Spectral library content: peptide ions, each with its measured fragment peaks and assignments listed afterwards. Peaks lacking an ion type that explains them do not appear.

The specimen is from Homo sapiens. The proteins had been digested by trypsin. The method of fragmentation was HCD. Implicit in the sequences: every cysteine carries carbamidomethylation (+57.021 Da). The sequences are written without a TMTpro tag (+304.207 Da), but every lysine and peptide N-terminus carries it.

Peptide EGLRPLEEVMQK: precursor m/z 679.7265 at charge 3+
{305.215, 20%} whole tag
{380.736, 2%} b4^2+
{434.257, 3%} b1
{451.321, 100%} y1
{579.380, 4%} y2
{614.846, 4%} b8^2+
{710.417, 5%} y3
{729.900, 3%} b10^2+
{730.402, 3%} b10^2+ M+1
{743.437, 9%} b4-17
{793.931, 4%} b11^2+
{809.491, 3%} y4
{938.521, 17%} y5
{1228.686, 5%} b8
{1277.707, 3%} y8
{1327.757, 3%} b9
{1430.801, 5%} a10
{1458.787, 3%} b10
Assignment confidence: 99%

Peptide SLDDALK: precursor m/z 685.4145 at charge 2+
{305.216, 29%} whole tag
{364.253, 6%} a1
{392.248, 34%} b1
{451.322, 78%} y1
{477.338, 7%} a2
{487.322, 3%} b2-18
{505.333, 13%} b2
{564.405, 31%} y2
{620.358, 48%} b3
{635.442, 66%} y3
{676.412, 3%} precursor-18^2+
{717.373, 3%} b4-18
{735.385, 100%} b4
{750.470, 38%} y4
{778.431, 6%} a5
{806.422, 69%} b5
{865.498, 17%} y5
{891.511, 13%} a6
{919.506, 42%} b6
{978.582, 11%} y6
Assignment confidence: 99%

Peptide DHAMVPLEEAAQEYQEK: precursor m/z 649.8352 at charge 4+
{110.071, 18%} immonium H
{136.075, 95%} immonium Y
{183.149, 20%} PL-28 internal
{200.103, 11%} AQ internal
{211.144, 19%} PL internal
{240.098, 7%} QE-18 internal
{241.081, 18%} EE-18 internal
{258.108, 15%} QE internal
{259.092, 7%} EE internal
{279.154, 26%} b2^2+
{292.129, 7%} YQ internal
{305.215, 11%} whole tag
{312.118, 10%} EEA-18 internal
{314.673, 48%} b3^2+
{330.129, 9%} EEA internal
{340.186, 28%} PLE internal
{345.709, 12%} y3-18^2+
{380.193, 33%} b4^2+
{420.242, 12%} b1
{429.728, 46%} b5^2+
{451.321, 80%} y1
{469.228, 35%} PLEE internal
{478.254, 10%} b6^2+
{534.795, 14%} b7^2+
{535.295, 14%} b7^2+ M+1
{540.265, 20%} PLEEA internal
{557.301, 13%} b2
{562.353, 11%} y2-18
{580.363, 57%} y2
{599.316, 22%} b8^2+
{628.337, 24%} b3
{663.837, 36%} b9^2+
{664.339, 38%} b9^2+ M+1
{690.412, 24%} y3-18
{691.400, 26%} y3-17
{699.356, 16%} b10^2+
{699.856, 19%} b10^2+ M+1
{708.422, 24%} y3
{731.384, 6%} a4
{759.378, 47%} b4
{830.450, 11%} a5
{858.446, 100%} b5
{871.485, 11%} y4
{1000.525, 6%} y5
Assignment confidence: 99%

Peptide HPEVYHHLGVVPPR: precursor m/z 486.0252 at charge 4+
{110.071, 100%} immonium H
{136.076, 5%} immonium Y
{169.133, 6%} VP-28 internal
{171.113, 4%} LG internal
{175.119, 16%} y1
{197.128, 3%} VP internal
{199.107, 9%} PE-28 internal
{221.641, 3%} b1^2+
{223.156, 4%} HL-28 internal
{227.103, 8%} PE internal
{251.151, 3%} HL internal
{255.145, 6%} y2-17
{273.135, 4%} YH-28 internal
{301.129, 3%} YH internal
{305.215, 10%} whole tag
{326.171, 4%} PEV internal
{334.688, 10%} b3^2+
{351.214, 2%} y3-18
{352.198, 15%} y3-17
{369.224, 15%} y3
{384.223, 11%} b4^2+
{414.279, 13%} a1
{437.766, 3%} y8^2+
{442.274, 27%} b1
{465.756, 4%} b5^2+
{468.293, 6%} y4
{534.284, 3%} b6^2+
{534.785, 4%} b6^2+ M+1
{567.360, 3%} y5
{624.381, 34%} y6
{626.293, 3%} PEVYH internal
{668.370, 4%} b3
{737.465, 18%} y7
{767.439, 4%} b4
{874.530, 5%} y8
{930.498, 9%} b5
Assignment confidence: 99%

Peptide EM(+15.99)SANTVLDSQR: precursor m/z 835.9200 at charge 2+
{158.092, 4%} y1-17
{175.119, 23%} y1
{286.151, 5%} y2-17
{305.216, 5%} whole tag
{373.183, 3%} y3-17
{390.209, 65%} y3
{406.264, 12%} a1
{434.258, 15%} b1
{488.208, 4%} y4-17
{505.236, 3%} y4
{618.318, 5%} y5
{717.387, 8%} y6
{789.408, 4%} b5-64
{803.920, 100%} precursor-64^2+
{818.434, 5%} y7
{890.453, 6%} b6-64
{932.476, 5%} y8
{989.521, 6%} b7-64
{1003.514, 10%} y9
{1090.549, 11%} y10
{1102.601, 3%} b8-64
{1173.577, 14%} y11-64
{1217.634, 8%} b9-64
{1281.631, 3%} b9
{1478.704, 3%} b11-18
{1479.714, 3%} b11-18 M+1
Assignment confidence: 99%

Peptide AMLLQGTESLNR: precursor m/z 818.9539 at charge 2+
{112.087, 17%} immonium R-17
{158.092, 15%} y1-17
{175.119, 95%} y1
{272.135, 31%} y2-17
{289.161, 13%} y2
{305.215, 48%} whole tag
{348.258, 35%} a1
{376.253, 85%} b1
{402.244, 14%} y3
{489.277, 78%} y4
{507.293, 72%} b2
{592.379, 14%} a3
{618.321, 15%} y5
{620.377, 100%} b3
{719.367, 11%} y6
{733.460, 68%} b4
{776.388, 50%} y7
{809.946, 12%} precursor-18^2+
{810.441, 14%} precursor-17^2+
{861.523, 32%} b5
{887.418, 18%} y8-17
{904.446, 43%} y8
{1017.530, 48%} y9
{1130.612, 46%} y10
{1148.625, 11%} b8
{1261.653, 59%} y11
Assignment confidence: 99%